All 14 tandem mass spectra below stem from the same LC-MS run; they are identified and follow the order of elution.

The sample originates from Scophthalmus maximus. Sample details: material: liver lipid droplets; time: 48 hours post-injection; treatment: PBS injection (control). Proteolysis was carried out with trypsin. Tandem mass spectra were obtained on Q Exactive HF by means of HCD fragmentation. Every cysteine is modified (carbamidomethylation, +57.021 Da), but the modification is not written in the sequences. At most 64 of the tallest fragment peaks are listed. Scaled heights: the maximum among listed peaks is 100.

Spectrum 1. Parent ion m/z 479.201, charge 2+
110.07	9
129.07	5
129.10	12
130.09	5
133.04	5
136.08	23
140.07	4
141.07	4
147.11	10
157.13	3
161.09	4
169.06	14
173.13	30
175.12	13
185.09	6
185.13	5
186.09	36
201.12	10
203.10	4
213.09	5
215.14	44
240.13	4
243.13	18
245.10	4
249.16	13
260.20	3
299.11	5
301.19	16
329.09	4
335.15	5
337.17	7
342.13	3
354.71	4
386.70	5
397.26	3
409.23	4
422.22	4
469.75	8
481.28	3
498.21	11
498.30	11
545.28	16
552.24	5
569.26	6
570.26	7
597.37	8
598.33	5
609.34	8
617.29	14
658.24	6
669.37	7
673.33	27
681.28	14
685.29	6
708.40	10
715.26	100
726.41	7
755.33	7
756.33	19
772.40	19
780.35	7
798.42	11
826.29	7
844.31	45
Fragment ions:
| m/z | ion |
|---|---|
| 175.12 | y1 |
| 335.15 | y2 |
| 498.21 | y3 |
| 658.24 | y4 |
| 715.26 | y5 |
| 844.31 | y6 |
| 243.13 | b2 |
| 826.29 | y6-H2O |
| 215.14 | a2 |
| 133.04 | immonium C(cam) |
| 136.08 | immonium Y |
Putative peptide: LEGCYCR
How sure: confident
Chemical formula: C38H60N12O13S2
Calculated mass: 956.3844 Da
Cleavages seen: 6 of 6
Probable second peptide in the scan: ETEVTHLK, 2+, precursor 478.76. Ions: y1 147.11, y2 260.20, y3 397.26, y4 498.30, y5 597.37, y6 726.41

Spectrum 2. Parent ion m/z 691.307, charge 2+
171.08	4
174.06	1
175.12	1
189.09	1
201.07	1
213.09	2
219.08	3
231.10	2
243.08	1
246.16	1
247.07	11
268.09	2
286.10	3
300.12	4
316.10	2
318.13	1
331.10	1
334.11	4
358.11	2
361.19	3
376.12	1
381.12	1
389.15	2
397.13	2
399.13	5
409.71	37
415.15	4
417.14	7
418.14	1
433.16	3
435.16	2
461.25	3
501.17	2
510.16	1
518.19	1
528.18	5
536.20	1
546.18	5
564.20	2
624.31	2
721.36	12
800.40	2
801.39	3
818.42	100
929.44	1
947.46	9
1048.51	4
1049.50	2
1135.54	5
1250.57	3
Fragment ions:
| m/z | ion |
|---|---|
| 175.12 | y1 |
| 246.16 | y2 |
| 461.25 | y4 |
| 624.31 | y5 |
| 721.36 | y6 |
| 361.19 | y6 2+ |
| 818.42 | y7 |
| 409.71 | y7 2+ |
| 947.46 | y8 |
| 1048.51 | y9 |
| 1135.54 | y10 |
| 1250.57 | y11 |
| 247.07 | b2 |
| 334.11 | b3 |
| 435.16 | b4 |
| 564.20 | b5 |
| 800.40 | y7-H2O |
| 801.39 | y7-NH3 |
| 929.44 | y8-H2O |
| 316.10 | b3-H2O |
| 417.14 | b4-H2O |
| 546.18 | b5-H2O |
| 219.08 | a2 |
| 536.20 | a5 |
| 171.08 | internal-ST-H2O |
| 189.09 | internal-ST |
| 213.09 | internal-TE-H2O |
| 231.10 | internal-TE |
| 300.12 | internal-STE-H2O |
| 318.13 | internal-STE |
| 433.16 | internal-DSTE |
Putative peptide: MDSTEPPYSQAR
How sure: confident
Chemical formula: C57H88N16O22S
Calculated mass: 1380.5980 Da
Cleavages seen: 10 of 11

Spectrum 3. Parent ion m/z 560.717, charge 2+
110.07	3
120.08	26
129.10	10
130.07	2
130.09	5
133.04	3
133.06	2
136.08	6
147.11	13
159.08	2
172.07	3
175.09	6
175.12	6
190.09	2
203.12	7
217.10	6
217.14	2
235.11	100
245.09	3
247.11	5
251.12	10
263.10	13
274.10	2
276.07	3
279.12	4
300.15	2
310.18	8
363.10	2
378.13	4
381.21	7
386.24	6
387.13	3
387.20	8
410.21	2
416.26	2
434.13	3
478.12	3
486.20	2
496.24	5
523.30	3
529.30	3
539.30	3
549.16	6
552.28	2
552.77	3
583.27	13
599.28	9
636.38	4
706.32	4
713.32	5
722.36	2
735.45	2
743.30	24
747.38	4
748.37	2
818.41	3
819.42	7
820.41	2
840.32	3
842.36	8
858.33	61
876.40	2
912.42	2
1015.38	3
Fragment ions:
| m/z | ion |
|---|---|
| 147.11 | y1 |
| 310.18 | y2 |
| 381.21 | y3 |
| 496.24 | y4 |
| 583.27 | y5 |
| 743.30 | y6 |
| 858.33 | y7 |
| 263.10 | b2 |
| 378.13 | b3 |
| 129.10 | y1-H2O |
| 130.09 | y1-NH3 |
| 840.32 | y7-H2O |
| 245.09 | b2-H2O |
| 235.11 | a2 |
| 274.10 | internal-SDA |
| 276.07 | internal-DC |
| 363.10 | internal-DCS |
| 434.13 | internal-CSDA |
| 478.12 | internal-DCSD |
| 120.08 | immonium F |
| 133.04 | immonium C(cam) |
| 136.08 | immonium Y |
Putative peptide: DFDCSDAYK
How sure: confident
Chemical formula: C47H65N11O19S
Calculated mass: 1119.4179 Da
Cleavages seen: 7 of 8
Probable second peptide in the scan: FMENPDPDR, 2+, precursor 560.74. Ions: y1 175.12, b2 279.12, y3 387.20, y5 599.28, y6 713.32, y7 842.36

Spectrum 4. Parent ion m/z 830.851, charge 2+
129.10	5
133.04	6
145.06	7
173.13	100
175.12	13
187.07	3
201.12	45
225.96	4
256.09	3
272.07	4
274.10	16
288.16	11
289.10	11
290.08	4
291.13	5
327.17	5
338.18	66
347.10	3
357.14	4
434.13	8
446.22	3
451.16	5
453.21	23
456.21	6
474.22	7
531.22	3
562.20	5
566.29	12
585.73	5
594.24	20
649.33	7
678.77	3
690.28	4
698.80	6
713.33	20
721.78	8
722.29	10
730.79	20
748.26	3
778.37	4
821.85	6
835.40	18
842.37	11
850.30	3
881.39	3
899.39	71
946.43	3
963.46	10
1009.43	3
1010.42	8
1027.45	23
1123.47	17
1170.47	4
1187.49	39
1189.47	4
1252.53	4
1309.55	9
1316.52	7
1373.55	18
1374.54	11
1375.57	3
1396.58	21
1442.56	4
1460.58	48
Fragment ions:
| m/z | ion |
|---|---|
| 175.12 | y1 |
| 338.18 | y2 |
| 453.21 | y3 |
| 566.29 | y4 |
| 713.33 | y5 |
| 842.37 | y6 |
| 899.39 | y7 |
| 1027.45 | y8 |
| 1187.49 | y9 |
| 594.24 | y9 2+ |
| 1316.52 | y10 |
| 1373.55 | y11 |
| 1460.58 | y12 |
| 730.79 | y12 2+ |
| 201.12 | b2 |
| 288.16 | b3 |
| 474.22 | b5 |
| 649.33 | y5-CH4SO |
| 778.37 | y6-CH4SO |
| 835.40 | y7-CH4SO |
| 881.39 | y7-H2O |
| 963.46 | y8-CH4SO |
| 1009.43 | y8-H2O |
| 1010.42 | y8-NH3 |
| 1170.47 | y9-NH3 |
| 585.73 | y9-NH3 2+ |
| 1252.53 | y10-CH4SO |
| 1309.55 | y11-CH4SO |
| 1396.58 | y12-CH4SO |
| 1442.56 | y12-H2O |
| 698.80 | y12-CH4SO 2+ |
| 721.78 | y12-H2O 2+ |
| 722.29 | y12-NH3 2+ |
| 327.17 | b4-H2O |
| 456.21 | b5-H2O |
| 173.13 | a2 |
| 446.22 | a5 |
| 821.85 | p-H2O 2+ |
| 145.06 | internal-SG |
| 187.07 | internal-GE |
| 256.09 | internal-SGE-H2O |
| 272.07 | internal-EC-H2O |
| 274.10 | internal-SGE |
| 289.10 | internal-CQ |
| 290.08 | internal-EC |
| 347.10 | internal-GEC |
| 434.13 | internal-SGEC |
| 133.04 | immonium C(cam) |
Putative peptide: TVSGECQGEM(+15.99)LDYR
How sure: confident
Chemical formula: C66H105N19O27S2
Calculated mass: 1659.6869 Da
Cleavages seen: 12 of 13

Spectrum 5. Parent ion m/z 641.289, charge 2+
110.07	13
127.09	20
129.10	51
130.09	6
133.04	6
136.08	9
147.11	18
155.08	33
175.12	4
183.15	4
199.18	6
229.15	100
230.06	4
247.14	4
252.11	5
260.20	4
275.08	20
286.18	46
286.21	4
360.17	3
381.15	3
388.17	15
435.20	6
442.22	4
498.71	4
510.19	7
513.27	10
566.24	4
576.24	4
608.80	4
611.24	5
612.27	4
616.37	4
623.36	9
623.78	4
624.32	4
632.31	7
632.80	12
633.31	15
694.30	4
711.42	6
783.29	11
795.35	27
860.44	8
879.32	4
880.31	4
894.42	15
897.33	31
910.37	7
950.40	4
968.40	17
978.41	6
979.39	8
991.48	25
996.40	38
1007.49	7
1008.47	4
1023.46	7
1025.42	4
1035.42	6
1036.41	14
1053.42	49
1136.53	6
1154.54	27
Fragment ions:
| m/z | ion |
|---|---|
| 147.11 | y1 |
| 435.20 | y3 |
| 566.24 | y4 |
| 694.30 | y5 |
| 795.35 | y6 |
| 894.42 | y7 |
| 275.08 | b2 |
| 388.17 | b3 |
| 129.10 | y1-H2O |
| 130.09 | y1-NH3 |
| 133.04 | a1 |
| 360.17 | a3 |
Putative peptide: CNLVTQMCQK
How sure: confident
Chemical formula: C50H88N16O17S3
Calculated mass: 1280.5675 Da
Cleavages seen: 7 of 9
Probable second peptide in the scan: KYMEDNELLK, 2+, precursor 641.82. Ions: y2 260.20, y5 616.37, y7 860.44, b7 910.37, y8 991.48, b9 1136.53, y9 1154.54

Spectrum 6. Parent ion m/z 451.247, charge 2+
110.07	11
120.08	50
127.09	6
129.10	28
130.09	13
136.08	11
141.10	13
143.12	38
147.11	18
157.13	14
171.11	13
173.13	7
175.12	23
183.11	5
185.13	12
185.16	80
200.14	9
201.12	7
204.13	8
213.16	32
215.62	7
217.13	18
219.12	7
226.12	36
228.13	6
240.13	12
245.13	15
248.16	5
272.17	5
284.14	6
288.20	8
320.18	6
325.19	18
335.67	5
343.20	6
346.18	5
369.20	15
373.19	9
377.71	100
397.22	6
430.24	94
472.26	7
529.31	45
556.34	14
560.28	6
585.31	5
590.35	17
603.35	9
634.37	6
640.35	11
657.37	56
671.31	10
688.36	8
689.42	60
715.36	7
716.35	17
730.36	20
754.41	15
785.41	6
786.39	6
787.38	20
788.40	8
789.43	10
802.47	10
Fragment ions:
| m/z | ion |
|---|---|
| 175.12 | y1 |
| 430.24 | y4 |
| 215.62 | y4 2+ |
| 529.31 | y5 |
| 657.37 | y6 |
| 754.41 | y7 |
| 377.71 | y7 2+ |
| 245.13 | b2 |
| 373.19 | b3 |
| 472.26 | b4 |
| 640.35 | b6 |
| 320.18 | y6-H2O 2+ |
| 369.20 | y7-NH3 2+ |
| 217.13 | a2 |
| 200.14 | internal-QV-CO |
| 226.12 | internal-PQ |
| 228.13 | internal-QV |
| 325.19 | internal-PQV |
| 120.08 | immonium F |
Putative peptide: FPQVPASR
How sure: confident
Chemical formula: C41H64N12O11
Calculated mass: 900.4818 Da
Cleavages seen: 6 of 7

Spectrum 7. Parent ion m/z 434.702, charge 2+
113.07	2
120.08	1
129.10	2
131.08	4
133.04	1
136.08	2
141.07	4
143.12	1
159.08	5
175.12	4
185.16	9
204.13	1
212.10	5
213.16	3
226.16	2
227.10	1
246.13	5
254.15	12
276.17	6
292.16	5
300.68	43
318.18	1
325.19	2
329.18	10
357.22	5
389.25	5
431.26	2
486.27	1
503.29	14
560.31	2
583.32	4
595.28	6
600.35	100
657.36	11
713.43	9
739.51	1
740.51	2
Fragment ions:
| m/z | ion |
|---|---|
| 175.12 | y1 |
| 276.17 | y2 |
| 595.28 | y5 |
| 133.04 | a1 |
| 246.13 | a2 |
| 120.08 | immonium F |
Putative peptide: CLGFDTR
How sure: fairly confident
Chemical formula: C36H57N11O12S
Calculated mass: 867.3909 Da
Cleavages seen: 3 of 6

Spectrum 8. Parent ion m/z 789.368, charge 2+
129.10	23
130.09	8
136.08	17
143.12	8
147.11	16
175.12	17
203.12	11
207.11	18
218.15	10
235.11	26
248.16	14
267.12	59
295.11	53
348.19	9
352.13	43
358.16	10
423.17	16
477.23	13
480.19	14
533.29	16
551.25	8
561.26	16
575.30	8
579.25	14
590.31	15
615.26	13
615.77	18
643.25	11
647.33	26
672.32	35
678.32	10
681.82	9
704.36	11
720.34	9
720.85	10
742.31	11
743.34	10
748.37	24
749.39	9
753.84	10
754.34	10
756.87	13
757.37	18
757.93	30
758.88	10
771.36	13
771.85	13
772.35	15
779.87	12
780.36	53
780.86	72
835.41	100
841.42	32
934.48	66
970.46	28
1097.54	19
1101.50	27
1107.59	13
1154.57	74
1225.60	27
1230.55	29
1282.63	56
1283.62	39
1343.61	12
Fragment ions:
| m/z | ion |
|---|---|
| 175.12 | y1 |
| 704.36 | y6 |
| 841.42 | y7 |
| 970.46 | y8 |
| 1101.50 | y9 |
| 551.25 | y9 2+ |
| 1230.55 | y10 |
| 615.77 | y10 2+ |
| 1343.61 | y11 |
| 672.32 | y11 2+ |
| 753.84 | y12 2+ |
| 235.11 | b2 |
| 348.19 | b3 |
| 477.23 | b4 |
| 207.11 | a2 |
| 780.36 | p-H2O 2+ |
| 780.86 | p-NH3 2+ |
| 136.08 | immonium Y |
| 754.34 | y12 2+ 13C |
Putative peptide: AYIEMEHESDVVR
How sure: confident
Chemical formula: C67H104N18O24S
Calculated mass: 1576.7192 Da
Cleavages seen: 8 of 12
Probable second peptide in the scan: M(+15.99)FGAGYVSTGGPSTTK, 2+, precursor 788.87. Ions: y1 147.11, y2 248.16, b2 295.11, b3 352.13, b4 423.17, b5 480.19, y5 533.29, y6 590.31, y7 647.33, y9 835.41, y10 934.48, y11 1097.54, y12 1154.57, y13 1225.60

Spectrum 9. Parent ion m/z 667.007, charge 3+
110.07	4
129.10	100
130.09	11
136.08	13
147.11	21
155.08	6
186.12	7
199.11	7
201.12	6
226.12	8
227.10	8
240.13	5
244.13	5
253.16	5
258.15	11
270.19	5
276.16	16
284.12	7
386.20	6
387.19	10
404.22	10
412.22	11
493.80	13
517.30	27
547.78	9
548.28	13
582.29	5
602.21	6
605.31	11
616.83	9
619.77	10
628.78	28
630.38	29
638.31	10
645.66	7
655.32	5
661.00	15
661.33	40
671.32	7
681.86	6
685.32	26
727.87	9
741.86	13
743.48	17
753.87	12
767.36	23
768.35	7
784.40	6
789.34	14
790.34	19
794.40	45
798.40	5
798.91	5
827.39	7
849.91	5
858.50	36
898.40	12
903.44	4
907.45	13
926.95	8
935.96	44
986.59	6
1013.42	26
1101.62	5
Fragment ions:
| m/z | ion |
|---|---|
| 147.11 | y1 |
| 276.16 | y2 |
| 404.22 | y3 |
| 517.30 | y4 |
| 630.38 | y5 |
| 743.48 | y6 |
| 858.50 | y7 |
| 986.59 | y8 |
| 493.80 | y8 2+ |
| 1101.62 | y9 |
| 616.83 | y10 2+ |
| 794.40 | y13 2+ |
| 907.45 | y15 2+ |
| 605.31 | y15 3+ |
| 935.96 | y16 2+ |
| 186.12 | b2 |
| 412.22 | b4 |
| 638.31 | b6 |
| 767.36 | b7 |
| 898.40 | b8 |
| 1013.42 | b9 |
| 628.78 | b11 2+ |
| 685.32 | b12 2+ |
| 741.86 | b13 2+ |
| 798.40 | b14 2+ |
| 926.95 | b16 2+ |
| 129.10 | y1-H2O |
| 130.09 | y1-NH3 |
| 258.15 | y2-H2O |
| 386.20 | y3-H2O |
| 387.19 | y3-NH3 |
| 849.91 | y14-H2O 2+ |
| 619.77 | b11-H2O 2+ |
| 661.00 | p-H2O 3+ |
| 661.33 | p-NH3 3+ |
| 155.08 | internal-GP |
| 199.11 | internal-PE-CO |
| 227.10 | internal-PE |
| 244.13 | internal-DK |
| 284.12 | internal-GPE |
| 602.21 | internal-PEEMD |
| 798.91 | b14 2+ 13C |
Putative peptide: KGPEPEEMDKDIILQEK
How sure: confident
Chemical formula: C86H143N21O31S
Calculated mass: 1997.9980 Da
Cleavages seen: 14 of 16

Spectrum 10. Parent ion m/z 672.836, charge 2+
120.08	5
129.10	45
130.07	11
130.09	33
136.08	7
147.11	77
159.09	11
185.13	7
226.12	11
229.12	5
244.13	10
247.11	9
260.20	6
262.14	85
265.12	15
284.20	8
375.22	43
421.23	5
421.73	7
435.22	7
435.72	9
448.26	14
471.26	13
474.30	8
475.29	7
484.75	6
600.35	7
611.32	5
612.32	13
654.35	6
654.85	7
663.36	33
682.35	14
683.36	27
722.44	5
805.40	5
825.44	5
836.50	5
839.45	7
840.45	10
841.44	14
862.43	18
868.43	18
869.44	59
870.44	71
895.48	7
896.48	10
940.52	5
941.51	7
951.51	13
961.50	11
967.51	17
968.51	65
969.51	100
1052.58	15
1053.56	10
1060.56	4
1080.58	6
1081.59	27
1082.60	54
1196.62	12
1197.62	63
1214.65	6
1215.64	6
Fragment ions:
| m/z | ion |
|---|---|
| 147.11 | y1 |
| 260.20 | y2 |
| 722.44 | y6 |
| 836.50 | y7 |
| 951.51 | y8 |
| 1052.58 | y9 |
| 1215.64 | y10 |
| 129.10 | y1-H2O |
| 130.09 | y1-NH3 |
| 1197.62 | y10-H2O |
| 265.12 | a2 |
| 475.29 | internal-FTII |
| 120.08 | immonium F |
| 136.08 | immonium Y |
Putative peptide: EYTDNTFTIIK
How sure: confident
Chemical formula: C61H93N13O21
Calculated mass: 1343.6609 Da
Cleavages seen: 7 of 10

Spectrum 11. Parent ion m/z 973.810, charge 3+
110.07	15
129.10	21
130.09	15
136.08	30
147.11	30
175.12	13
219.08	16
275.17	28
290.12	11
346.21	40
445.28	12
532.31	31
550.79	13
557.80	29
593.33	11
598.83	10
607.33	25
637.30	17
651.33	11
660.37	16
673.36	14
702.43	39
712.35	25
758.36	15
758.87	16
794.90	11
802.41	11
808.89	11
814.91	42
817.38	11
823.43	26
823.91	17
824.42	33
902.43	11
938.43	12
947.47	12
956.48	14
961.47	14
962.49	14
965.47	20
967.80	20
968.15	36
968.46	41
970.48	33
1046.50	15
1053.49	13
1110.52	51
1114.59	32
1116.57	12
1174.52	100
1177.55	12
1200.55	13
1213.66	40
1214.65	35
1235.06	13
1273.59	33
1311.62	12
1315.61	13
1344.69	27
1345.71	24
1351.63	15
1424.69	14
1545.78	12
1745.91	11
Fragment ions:
| m/z | ion |
|---|---|
| 147.11 | y1 |
| 275.17 | y3 |
| 346.21 | y4 |
| 445.28 | y5 |
| 532.31 | y6 |
| 660.37 | y7 |
| 823.43 | y8 |
| 970.48 | y9 |
| 1174.52 | y11 |
| 1273.59 | y12 |
| 637.30 | y12 2+ |
| 702.43 | b6 |
| 1114.59 | b10 |
| 557.80 | b10 2+ |
| 1213.66 | b11 |
| 607.33 | b11 2+ |
| 1344.69 | b12 |
| 1545.78 | b14 |
| 823.91 | b15 2+ |
| 1745.91 | b16 |
| 1351.63 | b25 2+ |
| 129.10 | y1-H2O |
| 130.09 | y1-NH3 |
| 1110.52 | y11-CH4SO |
| 1424.69 | y14-CH4SO |
| 598.83 | b11-NH3 2+ |
| 814.91 | b15-H2O 2+ |
| 967.80 | p-H2O 3+ |
| 219.08 | internal-MS |
| 110.07 | immonium H |
| 136.08 | immonium Y |
| 824.42 | b15 2+ 13C |
Putative peptide: LPILHQPADEVMSNTVGM(+15.99)M(+15.99)YQSVAGAK
How sure: confident
Chemical formula: C125H203N33O41S3
Calculated mass: 2918.3976 Da
Cleavages seen: 16 of 26

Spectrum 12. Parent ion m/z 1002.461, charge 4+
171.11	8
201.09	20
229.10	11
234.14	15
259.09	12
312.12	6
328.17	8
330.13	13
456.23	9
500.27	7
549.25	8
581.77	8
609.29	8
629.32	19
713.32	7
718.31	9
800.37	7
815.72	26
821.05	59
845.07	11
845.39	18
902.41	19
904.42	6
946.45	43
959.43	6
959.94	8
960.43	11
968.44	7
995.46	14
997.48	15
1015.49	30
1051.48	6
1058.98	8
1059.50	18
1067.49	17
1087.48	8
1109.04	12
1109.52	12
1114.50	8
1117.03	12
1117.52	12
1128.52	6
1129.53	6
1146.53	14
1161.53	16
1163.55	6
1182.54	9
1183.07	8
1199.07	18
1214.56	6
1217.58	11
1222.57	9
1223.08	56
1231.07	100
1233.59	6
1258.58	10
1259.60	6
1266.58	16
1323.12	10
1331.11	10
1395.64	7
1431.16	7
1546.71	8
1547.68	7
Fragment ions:
| m/z | ion |
|---|---|
| 234.14 | y2 |
| 549.25 | y5 |
| 946.45 | y9 |
| 1161.53 | y12 |
| 959.94 | y18 2+ |
| 995.46 | y19 2+ |
| 1059.50 | y20 2+ |
| 1109.04 | y21 2+ |
| 1182.54 | y22 2+ |
| 1231.07 | y23 2+ |
| 821.05 | y23 3+ |
| 1266.58 | y24 2+ |
| 1331.11 | y25 2+ |
| 1395.64 | y26 2+ |
| 1431.16 | y27 2+ |
| 171.11 | b2 |
| 500.27 | b5 |
| 629.32 | b6 |
| 845.39 | b8 |
| 902.41 | b9 |
| 1015.49 | b10 |
| 1146.53 | b11 |
| 1217.58 | b12 |
| 1546.71 | b15 |
| 1087.48 | y11-NH3 |
| 1199.07 | y23-CH4SO 2+ |
| 1222.57 | y23-NH3 2+ |
| 997.48 | b10-H2O |
| 1128.52 | b11-H2O |
| 201.09 | internal-AE |
| 259.09 | internal-EE |
| 312.12 | internal-AEE-H2O |
| 330.13 | internal-AEE |
| 1129.53 | b11-H2O 13C |
Putative peptide: VASELESEGLMAEEAPM(+15.99)VQAQQQEMLGSAPGKDEADSK
How sure: fairly confident
Other possibilities: VASELESEGLMAEEAPMVQAQQQEM(+15.99)LGSAPGKDEADSK (doubtful)
Localization is not certain.
Chemical formula: C164H268N44O66S3
Calculated mass: 4005.8129 Da
Cleavages seen: 20 of 37

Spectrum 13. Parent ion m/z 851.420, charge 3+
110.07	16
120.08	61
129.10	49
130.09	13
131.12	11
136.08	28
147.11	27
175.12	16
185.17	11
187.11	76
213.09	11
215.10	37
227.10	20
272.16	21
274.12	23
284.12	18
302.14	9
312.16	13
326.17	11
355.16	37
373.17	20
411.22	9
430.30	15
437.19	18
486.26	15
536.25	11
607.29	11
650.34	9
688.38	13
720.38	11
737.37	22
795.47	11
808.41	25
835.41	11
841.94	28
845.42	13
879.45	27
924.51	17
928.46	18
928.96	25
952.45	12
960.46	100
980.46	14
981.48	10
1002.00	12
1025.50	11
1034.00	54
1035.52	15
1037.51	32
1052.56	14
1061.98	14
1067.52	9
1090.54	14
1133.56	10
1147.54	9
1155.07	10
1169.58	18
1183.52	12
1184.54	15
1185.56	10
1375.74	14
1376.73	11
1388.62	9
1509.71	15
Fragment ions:
| m/z | ion |
|---|---|
| 147.11 | y1 |
| 1509.71 | y12 |
| 960.46 | y16 2+ |
| 1034.00 | y17 2+ |
| 1090.54 | y18 2+ |
| 1169.58 | y20 2+ |
| 215.10 | b2 |
| 302.14 | b3 |
| 373.17 | b4 |
| 486.26 | b5 |
| 845.42 | b8 |
| 129.10 | y1-H2O |
| 130.09 | y1-NH3 |
| 928.46 | y16-CH4SO 2+ |
| 1002.00 | y17-CH4SO 2+ |
| 1025.50 | y17-NH3 2+ |
| 284.12 | b3-H2O |
| 355.16 | b4-H2O |
| 187.11 | a2 |
| 213.09 | internal-PD |
| 272.16 | internal-SAL |
| 312.16 | internal-PDV |
| 411.22 | internal-PDVV |
| 120.08 | immonium F |
| 928.96 | y16-CH4SO 2+ 13C |
Putative peptide: DVSALFPDVVNCM(+15.99)QTDNLELKK
How sure: fairly confident
Chemical formula: C109H178N28O38S2
Calculated mass: 2551.2298 Da
Cleavages seen: 8 of 21

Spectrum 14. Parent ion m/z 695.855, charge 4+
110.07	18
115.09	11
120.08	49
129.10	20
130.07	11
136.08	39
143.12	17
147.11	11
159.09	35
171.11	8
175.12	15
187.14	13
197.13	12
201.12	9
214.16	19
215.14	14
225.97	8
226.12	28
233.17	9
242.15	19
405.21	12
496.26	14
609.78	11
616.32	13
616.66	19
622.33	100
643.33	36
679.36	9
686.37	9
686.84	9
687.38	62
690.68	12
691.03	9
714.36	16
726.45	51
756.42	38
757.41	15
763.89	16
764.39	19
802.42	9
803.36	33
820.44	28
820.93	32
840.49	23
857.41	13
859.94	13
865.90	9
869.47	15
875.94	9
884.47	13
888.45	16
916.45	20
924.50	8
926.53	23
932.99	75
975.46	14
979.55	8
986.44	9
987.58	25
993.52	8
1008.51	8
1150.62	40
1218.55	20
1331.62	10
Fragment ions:
| m/z | ion |
|---|---|
| 147.11 | y1 |
| 857.41 | y7 |
| 986.44 | y8 |
| 714.36 | y12 2+ |
| 763.89 | y13 2+ |
| 820.44 | y14 2+ |
| 884.47 | y15 2+ |
| 932.99 | y16 2+ |
| 622.33 | y16 3+ |
| 171.11 | b2 |
| 803.36 | b8 |
| 916.45 | b9 |
| 129.10 | y1-H2O |
| 875.94 | y15-NH3 2+ |
| 143.12 | a2 |
| 888.45 | a9 |
| 110.07 | immonium H |
| 764.39 | y13 2+ 13C |
Putative peptide: VALM(+15.99)EEGGIPQLVEALKETDDELHK
How sure: fairly confident
Chemical formula: C120H198N30O43S
Calculated mass: 2779.3950 Da
Cleavages seen: 10 of 24